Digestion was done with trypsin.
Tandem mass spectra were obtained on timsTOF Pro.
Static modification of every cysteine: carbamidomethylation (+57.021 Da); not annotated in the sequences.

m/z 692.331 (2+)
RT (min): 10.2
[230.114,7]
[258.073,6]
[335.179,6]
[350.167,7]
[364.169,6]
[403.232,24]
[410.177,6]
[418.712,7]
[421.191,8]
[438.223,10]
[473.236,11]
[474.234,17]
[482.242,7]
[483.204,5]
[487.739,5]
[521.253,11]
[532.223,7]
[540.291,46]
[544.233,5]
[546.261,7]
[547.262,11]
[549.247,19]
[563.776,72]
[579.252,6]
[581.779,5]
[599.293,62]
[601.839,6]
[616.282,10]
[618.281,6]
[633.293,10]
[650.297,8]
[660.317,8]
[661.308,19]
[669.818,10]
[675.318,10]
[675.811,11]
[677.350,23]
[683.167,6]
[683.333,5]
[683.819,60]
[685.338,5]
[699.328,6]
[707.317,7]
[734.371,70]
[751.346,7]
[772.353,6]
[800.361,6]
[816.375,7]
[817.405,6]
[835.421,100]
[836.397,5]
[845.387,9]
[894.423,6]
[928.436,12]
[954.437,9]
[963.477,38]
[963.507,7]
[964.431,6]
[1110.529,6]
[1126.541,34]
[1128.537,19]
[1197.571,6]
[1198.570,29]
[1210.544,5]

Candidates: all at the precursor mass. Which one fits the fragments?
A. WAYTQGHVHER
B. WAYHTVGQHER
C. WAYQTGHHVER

C, that is, WAYQTGHHVER. The counts of b and y ions that match are 12 for A, 7 for B and 15 for C.

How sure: 0.99
Identified fragments: 230.114 internal QT, 403.232 y3, 421.191 b3, 473.236 y8-H2O++, 482.242 y8++, 521.253 a4, 532.223 b4-NH3, 540.291 y4, 549.247 b4, 563.776 y9++, 599.293 y10++, 650.297 b5, 660.317 y5-NH3, 677.350 y5, 683.333 prec-H2O++, 683.819 prec-NH3++, 707.317 b6, 734.371 y6, 817.405 y7-H2O, 835.421 y7, 963.477 y8, 1126.541 y9, 1197.571 y10